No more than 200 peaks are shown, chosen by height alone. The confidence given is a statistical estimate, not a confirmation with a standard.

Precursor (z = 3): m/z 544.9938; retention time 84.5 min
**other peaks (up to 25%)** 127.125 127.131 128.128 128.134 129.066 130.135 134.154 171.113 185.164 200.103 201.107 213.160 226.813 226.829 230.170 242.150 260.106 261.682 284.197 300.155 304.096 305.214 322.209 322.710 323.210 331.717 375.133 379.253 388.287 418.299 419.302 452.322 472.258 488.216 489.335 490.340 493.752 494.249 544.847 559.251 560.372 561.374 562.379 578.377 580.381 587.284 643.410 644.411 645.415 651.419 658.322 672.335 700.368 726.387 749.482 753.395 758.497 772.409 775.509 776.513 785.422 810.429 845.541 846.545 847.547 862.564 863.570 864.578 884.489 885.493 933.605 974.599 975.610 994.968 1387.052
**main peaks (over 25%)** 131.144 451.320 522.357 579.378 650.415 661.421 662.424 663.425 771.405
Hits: {"VLALDMGALVAGAK(+304.21)": 0.99}
Theoretical neutral mass: 1631.9605 Da
Matched intensity: 59%
Backbone bonds with an ion: 9 of 13
Assigned peaks: 127.13 = reporter, 127.13 = reporter, 128.13 = reporter, 128.13 = reporter, 129.07 = int GA, 130.14 = reporter, 131.14 = reporter, 134.15 = reporter, 171.11 = int VA, 185.16 = a2+, 200.10 = int AGA, 213.16 = b2+, 242.15 = int GAL, 260.11 = int MGA, 261.68 = y2++, 284.20 = b3+, 300.16 = int ALD, 304.10 = int DMG, 305.21 = cleaved tag, 375.13 = int DMGA, 451.32 = y1+, 452.32 = y1+ M+1, 522.36 = y2+, 579.38 = y3+, 580.38 = y3+ M+1, 650.42 = y4+, 651.42 = y4+ M+1, 700.37 = b7+, 749.48 = y5+, 753.40 = b8-H2O+, 771.41 = b8+, 772.41 = b8+ M+1, 845.54 = y6-NH3+, 862.56 = y6+, 863.57 = y6+ M+1, 864.58 = y6+ M+2, 884.49 = b9+, 885.49 = b9+ M+1, 933.61 = y7+

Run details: For digestion, trypsin was used. Tandem mass spectra were obtained on Orbitrap Fusion Lumos.